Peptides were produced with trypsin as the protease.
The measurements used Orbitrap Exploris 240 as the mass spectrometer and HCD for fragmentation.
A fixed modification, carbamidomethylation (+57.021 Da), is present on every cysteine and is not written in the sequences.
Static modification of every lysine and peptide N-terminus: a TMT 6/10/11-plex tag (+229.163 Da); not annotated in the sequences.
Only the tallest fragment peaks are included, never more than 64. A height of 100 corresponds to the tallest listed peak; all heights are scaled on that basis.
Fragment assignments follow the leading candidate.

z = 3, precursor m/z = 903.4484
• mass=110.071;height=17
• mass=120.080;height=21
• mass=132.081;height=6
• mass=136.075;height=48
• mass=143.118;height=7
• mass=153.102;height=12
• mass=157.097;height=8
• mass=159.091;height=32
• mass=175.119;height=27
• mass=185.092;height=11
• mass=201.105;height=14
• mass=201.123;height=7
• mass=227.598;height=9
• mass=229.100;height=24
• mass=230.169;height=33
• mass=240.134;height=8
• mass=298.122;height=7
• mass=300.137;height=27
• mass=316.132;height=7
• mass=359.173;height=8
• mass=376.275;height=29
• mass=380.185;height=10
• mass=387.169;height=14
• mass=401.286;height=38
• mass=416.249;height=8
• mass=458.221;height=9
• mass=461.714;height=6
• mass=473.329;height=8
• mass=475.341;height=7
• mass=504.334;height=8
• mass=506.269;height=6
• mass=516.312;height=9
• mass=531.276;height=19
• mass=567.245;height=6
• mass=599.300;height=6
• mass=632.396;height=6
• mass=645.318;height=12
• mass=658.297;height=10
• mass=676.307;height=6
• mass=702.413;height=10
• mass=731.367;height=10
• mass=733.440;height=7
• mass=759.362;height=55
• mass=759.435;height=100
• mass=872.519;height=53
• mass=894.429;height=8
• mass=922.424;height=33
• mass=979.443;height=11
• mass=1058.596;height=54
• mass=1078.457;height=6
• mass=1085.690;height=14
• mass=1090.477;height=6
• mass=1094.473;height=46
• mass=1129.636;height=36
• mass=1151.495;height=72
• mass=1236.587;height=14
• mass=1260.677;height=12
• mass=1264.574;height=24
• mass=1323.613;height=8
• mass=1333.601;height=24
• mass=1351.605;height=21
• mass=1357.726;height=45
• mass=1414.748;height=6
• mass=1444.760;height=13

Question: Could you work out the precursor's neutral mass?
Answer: The calculation (m/z − 1.00728) × 3 returns 2707.323 Da.

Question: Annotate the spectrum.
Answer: 136.075 (Y immonium), 157.097 (internal SP-CO), 159.091 (W immonium), 175.119 (y1), 185.092 (internal SP), 201.105 (internal PM-CO), 201.123 (internal IS), 229.100 (internal PM), 230.169 (whole tag), 298.122 (internal SPM-H2O), 300.137 (internal PMA), 316.132 (internal SPM), 387.169 (internal SPMA), 401.286 (y3), 416.249 (b1), 516.312 (y4), 531.276 (b2), 599.300 (internal PMAWI), 645.318 (b3), 702.413 (y6), 731.367 (a4), 759.362 (b4), 759.435 (y7), 872.519 (y8), 894.429 (a5), 922.424 (b5), 979.443 (b6), 1058.596 (y9), 1094.473 (b7), 1129.636 (y10), 1151.495 (b8), 1236.587 (a9), 1260.677 (y11), 1264.574 (b9), 1323.613 (a10), 1333.601 (b10-H2O), 1351.605 (b10), 1357.726 (y12), 1444.760 (y13)

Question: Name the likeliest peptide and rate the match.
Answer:
1. WDNNYGDGISPMAWIGSVDILR [0.99]